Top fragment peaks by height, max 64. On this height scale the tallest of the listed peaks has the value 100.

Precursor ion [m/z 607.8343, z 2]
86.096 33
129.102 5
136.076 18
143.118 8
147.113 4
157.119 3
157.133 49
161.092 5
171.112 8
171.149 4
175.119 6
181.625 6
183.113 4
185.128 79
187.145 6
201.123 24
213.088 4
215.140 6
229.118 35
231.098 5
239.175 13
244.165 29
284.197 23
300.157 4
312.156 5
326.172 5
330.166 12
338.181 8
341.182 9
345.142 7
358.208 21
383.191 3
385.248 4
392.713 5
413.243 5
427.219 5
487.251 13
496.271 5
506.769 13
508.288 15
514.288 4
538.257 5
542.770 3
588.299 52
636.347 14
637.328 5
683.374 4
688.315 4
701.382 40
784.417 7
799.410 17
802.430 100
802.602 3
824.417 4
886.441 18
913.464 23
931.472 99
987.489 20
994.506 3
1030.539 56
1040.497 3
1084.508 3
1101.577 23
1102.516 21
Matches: {"LAVETLTENPK": 0.99}
Modified residues: none; Calculated monoisotopic mass: 1213.6554 Da; Error: -1.1 ppm; Cleavages seen: 10 of 10; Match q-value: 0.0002; Precursor neutral mass: 1213.654 Da; Peptide ends: one end was not made by the enzyme
Fragment assignments: 802.43 y(7), 931.47 y(8), 185.13 b(2), 1030.54 y(9), 588.30 y(5), 157.13 a(2), 701.38 y(6), 229.12 internal-VE, 86.10 imm(L/I), 244.17 y(2), 201.12 internal-VE-28, 284.20 b(3), 913.46 y(8)-18, 1101.58 y(10), 358.21 y(3), 506.77 y(9)-18^2, 487.25 y(4), 330.17 internal-VET, 341.18 y(3)-17, 171.11 internal-AV, 143.12 internal-AV-28, 345.14 internal-TEN, 784.42 y(7)-18, 187.15 internal-TL-28, 215.14 internal-TL, 231.10 internal-ET, 413.24 b(4), 392.71 y(7)-18^2, 312.16 internal-VET-18, 129.10 y(1)-18, 147.11 y(1), 300.16 internal-AVE, 514.29 b(5), 213.09 internal-ET-18, 683.37 y(6)-18

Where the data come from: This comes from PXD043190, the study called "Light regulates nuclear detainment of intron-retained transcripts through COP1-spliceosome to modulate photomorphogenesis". Species of origin: Arabidopsis thaliana. Recorded for this sample: genotype: DCS2 overexpression (YFP tag); treatment: immunoprecipitation bait DCS2 (YFP tag). Proteolytic enzyme: trypsin. Measured on Orbitrap Fusion (HCD).